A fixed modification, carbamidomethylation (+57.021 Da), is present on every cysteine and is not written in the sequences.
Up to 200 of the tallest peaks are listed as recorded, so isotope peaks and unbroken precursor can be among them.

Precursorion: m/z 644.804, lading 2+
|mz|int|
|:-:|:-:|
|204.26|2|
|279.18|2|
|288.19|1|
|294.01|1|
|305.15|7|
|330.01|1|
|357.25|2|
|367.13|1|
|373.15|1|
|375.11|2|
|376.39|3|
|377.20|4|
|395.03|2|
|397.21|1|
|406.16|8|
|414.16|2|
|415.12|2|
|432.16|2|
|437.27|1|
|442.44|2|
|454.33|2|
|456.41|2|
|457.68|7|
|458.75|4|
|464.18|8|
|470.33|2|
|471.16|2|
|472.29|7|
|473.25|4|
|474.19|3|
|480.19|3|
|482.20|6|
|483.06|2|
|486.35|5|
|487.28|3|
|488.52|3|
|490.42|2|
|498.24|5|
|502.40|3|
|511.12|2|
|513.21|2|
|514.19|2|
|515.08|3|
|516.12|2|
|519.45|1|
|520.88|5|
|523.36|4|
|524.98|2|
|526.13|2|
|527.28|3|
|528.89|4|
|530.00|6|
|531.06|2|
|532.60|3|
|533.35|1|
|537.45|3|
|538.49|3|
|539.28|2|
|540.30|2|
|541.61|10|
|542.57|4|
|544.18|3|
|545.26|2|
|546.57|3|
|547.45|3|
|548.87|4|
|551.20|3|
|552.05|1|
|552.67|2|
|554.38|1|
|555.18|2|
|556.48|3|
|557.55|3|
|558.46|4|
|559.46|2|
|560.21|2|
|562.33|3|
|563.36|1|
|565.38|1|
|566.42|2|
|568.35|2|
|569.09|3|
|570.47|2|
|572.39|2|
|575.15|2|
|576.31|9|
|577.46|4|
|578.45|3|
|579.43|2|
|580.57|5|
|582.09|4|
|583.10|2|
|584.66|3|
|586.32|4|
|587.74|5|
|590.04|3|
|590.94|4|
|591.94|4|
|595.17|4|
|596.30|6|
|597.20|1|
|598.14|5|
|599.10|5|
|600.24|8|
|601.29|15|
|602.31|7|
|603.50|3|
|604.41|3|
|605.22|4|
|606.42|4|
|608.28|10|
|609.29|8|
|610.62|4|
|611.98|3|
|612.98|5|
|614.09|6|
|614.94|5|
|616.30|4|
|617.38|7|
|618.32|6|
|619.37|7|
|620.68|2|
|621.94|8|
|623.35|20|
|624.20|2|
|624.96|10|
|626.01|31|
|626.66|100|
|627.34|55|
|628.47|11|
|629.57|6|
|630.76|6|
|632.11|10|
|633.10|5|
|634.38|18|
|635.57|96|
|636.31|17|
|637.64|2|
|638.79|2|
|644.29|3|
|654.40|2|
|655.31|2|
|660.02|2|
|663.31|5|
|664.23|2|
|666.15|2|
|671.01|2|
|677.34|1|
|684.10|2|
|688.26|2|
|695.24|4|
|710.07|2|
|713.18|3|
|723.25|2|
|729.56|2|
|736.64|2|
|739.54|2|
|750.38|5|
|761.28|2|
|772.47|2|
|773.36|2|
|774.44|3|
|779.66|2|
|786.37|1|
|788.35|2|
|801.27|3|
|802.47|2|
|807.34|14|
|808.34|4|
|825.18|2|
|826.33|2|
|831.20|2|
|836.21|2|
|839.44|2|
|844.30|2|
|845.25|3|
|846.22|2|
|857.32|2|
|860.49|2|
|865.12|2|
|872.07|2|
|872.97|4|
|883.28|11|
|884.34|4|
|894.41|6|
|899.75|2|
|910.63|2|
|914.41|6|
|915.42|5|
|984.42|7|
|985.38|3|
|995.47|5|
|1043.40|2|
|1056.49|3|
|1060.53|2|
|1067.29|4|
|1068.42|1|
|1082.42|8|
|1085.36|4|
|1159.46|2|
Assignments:
305.15 → y3
406.16 → y4
576.31 → y6
663.31 → y7
750.38 → y8
807.34 → y9
894.41 → y10
995.47 → y11
1082.42 → y12
541.61 → y12^2
482.20 → b4
626.01 → b6
713.18 → b7
883.28 → b9
984.42 → b10
1085.36 → b11
464.18 → b4-H2O
608.28 → b6-H2O
695.24 → b7-H2O
635.57 → precursor-H2O^2
483.06 → b4+i
577.46 → y6+i
664.23 → y7+i
808.34 → y9+i
884.34 → b9+i
985.38 → b10+i
Suggested sequence: [Carbamyl]-YSTSGSSGLTTGK (very likely, 90%)
Theoretical neutral mass: 1287.5943 Da; Bonds covered: 10 of 12; Protein match: MICOS complex subunit MIC60 (IMMT, Q16891); Order taken from the database: G8-L9, G12-K13

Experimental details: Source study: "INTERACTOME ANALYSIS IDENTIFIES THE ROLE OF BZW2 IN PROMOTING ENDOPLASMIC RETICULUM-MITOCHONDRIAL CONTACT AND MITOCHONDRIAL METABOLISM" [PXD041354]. Species of origin: Homo sapiens. Conditions of this sample: strain: HEK293; material: cells; genotype: stable BZW2 expression; extract: anti-FLAG immunoprecipitation. Cleavage enzyme: trypsin. Which instrument and fragmentation? Orbitrap Fusion and CID. Low-resolution MS/MS; allow 0.5 m/z on fragment masses.